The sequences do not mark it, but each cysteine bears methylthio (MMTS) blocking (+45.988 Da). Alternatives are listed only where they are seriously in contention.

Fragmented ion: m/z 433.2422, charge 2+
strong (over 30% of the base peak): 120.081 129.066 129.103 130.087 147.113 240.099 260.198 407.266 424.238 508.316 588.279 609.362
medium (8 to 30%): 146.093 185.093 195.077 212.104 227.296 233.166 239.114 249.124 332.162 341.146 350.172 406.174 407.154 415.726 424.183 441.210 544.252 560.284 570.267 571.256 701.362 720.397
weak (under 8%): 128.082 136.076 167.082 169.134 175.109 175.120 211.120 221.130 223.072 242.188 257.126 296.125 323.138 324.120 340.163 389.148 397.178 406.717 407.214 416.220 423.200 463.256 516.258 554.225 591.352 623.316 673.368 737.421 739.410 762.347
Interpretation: QQTTFIK
Posterior probability: 0.99
Modified residues: none; Mass error: -0.8 ppm; Backbone bonds with an ion: 6 of 6; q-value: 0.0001; Precursor neutral mass: 864.470 Da; Order taken from the database: none
Marked peaks: 120.081 (Imm-F), 129.103 (y1-H2O), 130.087 (y1-NH3), 147.113 (y1), 221.130 (internal TF-CO), 239.114 (b2-H2O), 240.099 (b2-NH3), 242.188 (y2-H2O), 249.124 (internal TF), 257.126 (b2), 260.198 (y2), 332.162 (internal TTF-H2O), 340.163 (b3-H2O), 341.146 (b3-NH3), 350.172 (internal TTF), 407.266 (y3), 424.238 (precursor-H2O^2), 441.210 (b4-H2O), 463.256 (internal TTFI), 508.316 (y4), 588.279 (b5-H2O), 591.352 (y5-H2O), 609.362 (y5), 701.362 (b6-H2O), 720.397 (y6-NH3), 737.421 (y6)

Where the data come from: The biological material was derived from Arabidopsis thaliana. Sample details: strain: Col-0; material: seedlings, 7-day-old; extract: streptavidin pull-down of biotinylated proteins, on-bead trypsin digest. Protease for the digest: trypsin. Spectra were acquired by HCD fragmentation; the instrument was Orbitrap Exploris 480.